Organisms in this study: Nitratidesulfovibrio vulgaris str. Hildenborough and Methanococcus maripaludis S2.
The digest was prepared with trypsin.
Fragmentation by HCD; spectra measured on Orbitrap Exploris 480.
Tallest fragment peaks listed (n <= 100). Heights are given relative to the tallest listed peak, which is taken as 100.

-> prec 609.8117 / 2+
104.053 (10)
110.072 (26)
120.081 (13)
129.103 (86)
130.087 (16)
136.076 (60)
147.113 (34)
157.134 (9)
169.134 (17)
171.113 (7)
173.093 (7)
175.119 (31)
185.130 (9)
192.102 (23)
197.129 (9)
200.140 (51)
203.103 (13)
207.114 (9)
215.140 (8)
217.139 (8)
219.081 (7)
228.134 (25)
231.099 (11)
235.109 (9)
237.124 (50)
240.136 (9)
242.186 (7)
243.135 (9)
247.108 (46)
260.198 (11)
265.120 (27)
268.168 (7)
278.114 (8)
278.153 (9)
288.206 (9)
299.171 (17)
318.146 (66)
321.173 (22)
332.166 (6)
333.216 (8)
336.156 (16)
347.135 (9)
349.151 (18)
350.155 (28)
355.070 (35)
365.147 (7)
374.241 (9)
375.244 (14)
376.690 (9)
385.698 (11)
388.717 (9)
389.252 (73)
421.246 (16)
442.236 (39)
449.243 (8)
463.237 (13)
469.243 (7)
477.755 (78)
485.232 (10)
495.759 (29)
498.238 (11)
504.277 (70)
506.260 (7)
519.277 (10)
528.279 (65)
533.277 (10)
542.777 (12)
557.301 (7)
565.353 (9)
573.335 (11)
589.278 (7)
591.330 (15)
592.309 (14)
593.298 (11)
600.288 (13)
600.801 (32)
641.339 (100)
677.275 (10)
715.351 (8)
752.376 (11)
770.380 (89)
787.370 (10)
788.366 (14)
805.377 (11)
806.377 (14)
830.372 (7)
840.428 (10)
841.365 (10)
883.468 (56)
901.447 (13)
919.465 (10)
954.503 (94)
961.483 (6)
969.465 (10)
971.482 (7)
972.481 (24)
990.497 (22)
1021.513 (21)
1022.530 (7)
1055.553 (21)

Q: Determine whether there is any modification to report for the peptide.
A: Yes, it is modified: deamidation on N7.

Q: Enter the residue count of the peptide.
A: A total of 10 residues.

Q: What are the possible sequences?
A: YTALEHN[Deamidated]TIR (confidence 99%)

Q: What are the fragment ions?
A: y5 = 641.34; y8 = 954.50; y6 = 770.38; y8++ = 477.76; y3 = 389.25; y4 = 504.28; b3-H2O = 318.15; y9++ = 528.28; immonium Y = 136.08; y7 = 883.47; a2 = 237.12; b2-H2O = 247.11; y7++ = 442.24; precursor-H2O++ = 600.80; y1 = 175.12; b2 = 265.12; immonium H = 110.07; y5++ = 321.17; y9 = 1055.55; b3 = 336.16; a4 = 421.25; y6++ = 385.70; y6-H2O = 752.38; y9-H2O++ = 519.28; y6-H2O++ = 376.69; internal AL-CO = 157.13; internal AL = 185.13; internal LE = 243.14; internal TI-H2O = 197.13; y2 = 288.21; b4 = 449.24; internal TI = 215.14; b6 = 715.35; internal TA = 173.09; y8-NH3++ = 469.24; b7 = 830.37